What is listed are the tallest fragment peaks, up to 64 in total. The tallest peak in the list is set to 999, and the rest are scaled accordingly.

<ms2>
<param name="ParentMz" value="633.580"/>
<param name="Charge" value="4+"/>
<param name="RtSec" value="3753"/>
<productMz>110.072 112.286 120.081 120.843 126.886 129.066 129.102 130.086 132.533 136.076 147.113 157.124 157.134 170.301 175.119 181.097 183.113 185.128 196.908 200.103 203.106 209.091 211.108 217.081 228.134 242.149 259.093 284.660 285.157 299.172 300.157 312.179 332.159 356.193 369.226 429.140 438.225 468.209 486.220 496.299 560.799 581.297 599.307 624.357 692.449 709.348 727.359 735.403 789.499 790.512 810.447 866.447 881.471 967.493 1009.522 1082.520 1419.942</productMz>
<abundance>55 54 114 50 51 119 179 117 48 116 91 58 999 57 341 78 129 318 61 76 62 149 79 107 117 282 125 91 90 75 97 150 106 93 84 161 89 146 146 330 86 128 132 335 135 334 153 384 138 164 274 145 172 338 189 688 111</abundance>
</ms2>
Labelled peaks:
175.119,y(1) +R
312.179,y(2) +H
496.299,y(4) +AL
624.357,y(5) +Q
810.447,y(6) +W
881.471,y(7) +A
1009.522,y(8) +Q
228.134,b(2) +QV
486.220,b(4) +EE
599.307,b(5) +L
727.359,b(6) +Q
211.108,b(2)-NH3
468.209,b(4)-H2O
581.297,b(5)-H2O
709.348,b(6)-H2O
299.172,internal-VQA
356.193,internal-QVQ
110.072,Imm-H
Hits: {"QVEELQLQVQAQQQAWQALHR": "strong, 90%"}
Chemical formula: C110H175N35O34; Calculated monoisotopic mass: 2530.3041 Da; Explained intensity: 34%; Order not shown by the fragments: Q1-V2, L7-Q13, A18-L19

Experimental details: The sample comes from Homo sapiens. Enzymatic digestion was performed using trypsin. Spectra were acquired by HCD fragmentation.